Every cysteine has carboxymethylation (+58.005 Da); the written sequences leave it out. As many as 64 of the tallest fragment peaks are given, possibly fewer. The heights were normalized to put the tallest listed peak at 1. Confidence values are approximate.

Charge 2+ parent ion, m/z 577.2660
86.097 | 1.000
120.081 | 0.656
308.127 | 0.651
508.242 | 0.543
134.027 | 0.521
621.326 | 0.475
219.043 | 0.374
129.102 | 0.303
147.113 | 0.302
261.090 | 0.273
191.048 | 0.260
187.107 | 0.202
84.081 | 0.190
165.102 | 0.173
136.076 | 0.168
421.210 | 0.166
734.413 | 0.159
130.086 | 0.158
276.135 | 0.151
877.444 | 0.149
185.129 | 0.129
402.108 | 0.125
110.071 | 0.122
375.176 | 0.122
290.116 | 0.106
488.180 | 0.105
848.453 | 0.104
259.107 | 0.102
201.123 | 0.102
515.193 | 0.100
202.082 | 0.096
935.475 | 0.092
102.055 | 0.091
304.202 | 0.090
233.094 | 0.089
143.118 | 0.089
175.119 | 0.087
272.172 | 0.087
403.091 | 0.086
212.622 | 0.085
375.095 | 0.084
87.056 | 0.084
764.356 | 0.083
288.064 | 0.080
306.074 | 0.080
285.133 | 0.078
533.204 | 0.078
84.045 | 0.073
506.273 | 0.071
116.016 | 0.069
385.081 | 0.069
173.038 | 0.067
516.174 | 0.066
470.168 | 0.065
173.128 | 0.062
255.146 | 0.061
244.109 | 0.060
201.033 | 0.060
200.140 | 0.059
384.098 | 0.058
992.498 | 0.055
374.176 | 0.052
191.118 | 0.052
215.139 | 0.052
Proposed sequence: CGSNLLSICK
Probability: 0.99
Mods: only the fixed ones
Chemical formula: C46H80N12O18S2
Monoisotopic mass: 1152.5155 Da
Precursor mass error: +1.7 ppm
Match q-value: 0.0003
Neutral mass: 1152.517 Da
Residues the ladder does not order: none
Peak labels:
84.081 imm(K-NH3)
86.097 imm(L/I)
87.056 imm(N)
129.102 y1-H2O
130.086 y1-NH3
134.027 a1
147.113 y1
173.128 internal LS-CO
191.048 a2
201.033 b2-H2O
201.123 internal LS
202.082 internal SN
219.043 b2
288.064 b3-H2O
290.116 y2-H2O
306.074 b3
308.127 y2
402.108 b4-H2O
403.091 b4-NH3
421.210 y3
508.242 y4
515.193 b5-H2O
516.174 b5-NH3
533.204 b5
621.326 y5
734.413 y6
848.453 y7
992.498 y9

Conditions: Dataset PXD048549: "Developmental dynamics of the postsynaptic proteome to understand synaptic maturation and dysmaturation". Species in the dataset: Callithrix jacchus and Mus musculus. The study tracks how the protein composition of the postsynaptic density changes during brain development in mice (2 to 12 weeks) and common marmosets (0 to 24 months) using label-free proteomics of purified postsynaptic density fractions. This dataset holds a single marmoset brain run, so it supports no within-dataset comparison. The protease used was trypsin. The instrument was Q Exactive HF-X, and the fragmentation method was HCD.